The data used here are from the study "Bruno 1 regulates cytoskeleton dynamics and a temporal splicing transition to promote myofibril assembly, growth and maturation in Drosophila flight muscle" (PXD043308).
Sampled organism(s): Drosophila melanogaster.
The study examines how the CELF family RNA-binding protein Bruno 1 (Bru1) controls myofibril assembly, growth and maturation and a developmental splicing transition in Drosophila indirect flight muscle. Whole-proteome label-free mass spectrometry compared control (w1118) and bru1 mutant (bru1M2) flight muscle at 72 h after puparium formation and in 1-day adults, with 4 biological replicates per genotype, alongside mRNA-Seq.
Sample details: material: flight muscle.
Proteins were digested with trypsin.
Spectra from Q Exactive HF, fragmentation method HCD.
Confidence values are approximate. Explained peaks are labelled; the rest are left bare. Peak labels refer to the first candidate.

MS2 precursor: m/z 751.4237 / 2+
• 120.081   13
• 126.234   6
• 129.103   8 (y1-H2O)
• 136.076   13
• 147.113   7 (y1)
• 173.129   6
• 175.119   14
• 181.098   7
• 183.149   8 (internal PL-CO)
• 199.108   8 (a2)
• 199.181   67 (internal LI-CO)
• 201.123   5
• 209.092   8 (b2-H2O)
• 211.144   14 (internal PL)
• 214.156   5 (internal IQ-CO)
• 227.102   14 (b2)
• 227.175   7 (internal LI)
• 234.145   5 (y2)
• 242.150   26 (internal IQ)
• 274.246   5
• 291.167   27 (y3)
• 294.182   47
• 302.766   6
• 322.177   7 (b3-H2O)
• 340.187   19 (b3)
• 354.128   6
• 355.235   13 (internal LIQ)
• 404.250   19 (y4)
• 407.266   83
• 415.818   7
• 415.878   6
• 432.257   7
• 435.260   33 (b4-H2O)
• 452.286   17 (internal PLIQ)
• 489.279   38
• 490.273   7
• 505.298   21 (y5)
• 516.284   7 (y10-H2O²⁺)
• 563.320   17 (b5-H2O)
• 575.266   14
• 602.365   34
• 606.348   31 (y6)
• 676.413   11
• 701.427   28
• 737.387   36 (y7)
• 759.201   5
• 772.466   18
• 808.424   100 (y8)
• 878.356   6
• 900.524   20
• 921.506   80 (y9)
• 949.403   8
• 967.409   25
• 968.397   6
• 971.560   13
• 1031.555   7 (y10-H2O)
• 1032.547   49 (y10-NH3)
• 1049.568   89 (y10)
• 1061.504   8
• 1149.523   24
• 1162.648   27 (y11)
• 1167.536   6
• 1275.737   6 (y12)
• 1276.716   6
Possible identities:
  EPLIQIAMTTLGSK	90%
Elemental formula: C66H116N16O21S
Calculated monoisotopic mass: 1500.8222 Da
Backbone bonds with an ion: 12 of 13
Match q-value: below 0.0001
Looks chimeric with: EGADVHTDAAISLAQAVLGGTVR (3+), giving y1 (175.119), y4 (432.257), y5 (489.279), y6 (602.365), y7 (701.427), y8 (772.466), y9 (900.524), b10 (967.409), y10 (971.560), b12 (1167.536)